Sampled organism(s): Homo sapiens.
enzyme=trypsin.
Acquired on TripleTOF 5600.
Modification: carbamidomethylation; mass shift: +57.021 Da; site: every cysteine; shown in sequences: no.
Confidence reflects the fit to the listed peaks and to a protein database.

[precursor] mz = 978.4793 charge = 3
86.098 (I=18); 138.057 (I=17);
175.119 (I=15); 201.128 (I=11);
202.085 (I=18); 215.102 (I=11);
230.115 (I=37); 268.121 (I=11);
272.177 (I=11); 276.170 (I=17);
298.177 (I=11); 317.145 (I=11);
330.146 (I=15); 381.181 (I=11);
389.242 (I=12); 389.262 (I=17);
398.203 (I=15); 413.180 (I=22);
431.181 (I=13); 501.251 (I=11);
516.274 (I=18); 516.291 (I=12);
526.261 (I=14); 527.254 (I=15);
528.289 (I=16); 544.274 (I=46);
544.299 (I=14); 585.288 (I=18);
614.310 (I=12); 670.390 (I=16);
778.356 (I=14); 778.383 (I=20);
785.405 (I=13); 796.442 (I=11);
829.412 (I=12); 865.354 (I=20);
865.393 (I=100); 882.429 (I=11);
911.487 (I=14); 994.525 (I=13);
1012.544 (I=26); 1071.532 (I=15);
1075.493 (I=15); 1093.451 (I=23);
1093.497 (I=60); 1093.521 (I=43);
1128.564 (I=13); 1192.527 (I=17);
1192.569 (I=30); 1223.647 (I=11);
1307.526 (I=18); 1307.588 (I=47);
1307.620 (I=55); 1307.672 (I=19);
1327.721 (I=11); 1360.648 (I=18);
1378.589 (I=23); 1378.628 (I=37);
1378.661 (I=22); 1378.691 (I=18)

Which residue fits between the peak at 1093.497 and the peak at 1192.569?
Observed 99.072, residue mass 99.068, matched to valine (V).

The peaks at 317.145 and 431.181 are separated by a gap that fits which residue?
Here the gap is 114.036, a match for asparagine (N) with its residue mass of 114.043.

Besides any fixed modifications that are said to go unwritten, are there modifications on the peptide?
Negative.

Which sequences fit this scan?
TQSNLPTSLEGLSNLADVDLSCNDLTR
How sure: high, 99%

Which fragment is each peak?
865.393 -> y7+; 1093.497 -> y9+; 1307.588 -> y11+; 544.274 -> b5+; 1378.628 -> y12+; 230.115 -> b2+; 1192.569 -> y10+; 413.180 -> b4-H2O+; 86.098 -> imm(L/I); 202.085 -> int SN; 585.288 -> int PTSLEG; 276.170 -> y2+; 527.254 -> b5-NH3+; 175.119 -> y1+; 1071.532 -> b10+; 1075.493 -> y9-H2O+; 778.356 -> y6+; 526.261 -> b5-H2O+; 1128.564 -> b11+; 431.181 -> b4+; 829.412 -> b8+; 215.102 -> int DV; 317.145 -> b3+; 1223.647 -> b12-H2O+

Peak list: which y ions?
y1, y2, y6, y7, y9, y10, y11 and y12.

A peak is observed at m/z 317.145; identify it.
The peak at m/z 317.145 is the ion b3+, which here means the first 3 residues (TQS), charge 1+.